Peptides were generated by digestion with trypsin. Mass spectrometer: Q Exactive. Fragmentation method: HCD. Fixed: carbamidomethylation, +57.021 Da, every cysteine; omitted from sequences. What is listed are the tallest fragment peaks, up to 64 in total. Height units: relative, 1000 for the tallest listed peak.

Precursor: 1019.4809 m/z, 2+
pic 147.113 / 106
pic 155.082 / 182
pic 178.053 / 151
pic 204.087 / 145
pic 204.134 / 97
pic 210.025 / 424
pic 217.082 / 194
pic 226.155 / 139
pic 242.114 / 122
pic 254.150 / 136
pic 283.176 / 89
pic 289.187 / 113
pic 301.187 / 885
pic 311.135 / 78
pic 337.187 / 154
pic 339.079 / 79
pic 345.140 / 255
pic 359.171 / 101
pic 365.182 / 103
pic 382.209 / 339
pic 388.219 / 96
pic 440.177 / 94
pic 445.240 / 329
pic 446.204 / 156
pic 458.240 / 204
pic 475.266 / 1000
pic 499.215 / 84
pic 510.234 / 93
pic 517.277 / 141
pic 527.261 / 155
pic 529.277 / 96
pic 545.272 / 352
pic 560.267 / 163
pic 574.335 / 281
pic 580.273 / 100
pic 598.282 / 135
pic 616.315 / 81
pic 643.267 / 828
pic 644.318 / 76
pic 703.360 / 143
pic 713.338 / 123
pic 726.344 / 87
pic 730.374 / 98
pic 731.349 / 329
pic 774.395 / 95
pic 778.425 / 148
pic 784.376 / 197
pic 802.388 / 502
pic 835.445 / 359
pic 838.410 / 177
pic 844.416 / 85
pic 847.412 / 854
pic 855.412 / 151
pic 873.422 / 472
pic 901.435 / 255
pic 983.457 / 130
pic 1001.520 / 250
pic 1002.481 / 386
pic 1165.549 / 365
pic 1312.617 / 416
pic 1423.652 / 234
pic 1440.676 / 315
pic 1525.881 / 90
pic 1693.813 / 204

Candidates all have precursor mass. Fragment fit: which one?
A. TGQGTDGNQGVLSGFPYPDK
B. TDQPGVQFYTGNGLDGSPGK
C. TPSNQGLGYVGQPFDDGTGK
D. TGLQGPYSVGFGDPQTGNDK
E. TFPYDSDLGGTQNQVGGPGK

The answer is B, TDQPGVQFYTGNGLDGSPGK. The matched b and y ions number 1 for A, 20 for B, 2 for C, 1 for D and 3 for E.

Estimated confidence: 0.99
Assignments: 147.113 [y1], 204.134 [y2], 301.187 [y3], 388.219 [y4], 445.240 [y5], 560.267 [y6], 730.374 [y8], 844.416 [y9], 901.435 [y10], 1002.481 [y11], 1165.549 [y12], 1312.617 [y13], 1440.676 [y14], 1693.813 [y17], 847.412 [y17(2+)], 217.082 [b2], 345.140 [b3], 499.215 [b5], 598.282 [b6], 726.344 [b7], 283.176 [y3-H2O], 1423.652 [y14-NH3], 838.410 [y17-H2O(2+)], 580.273 [b6-H2O], 155.082 [PG internal], 242.114 [GSP internal], 254.150 [PGV internal], 382.209 [QPGV internal], 529.277 [PGVQF internal]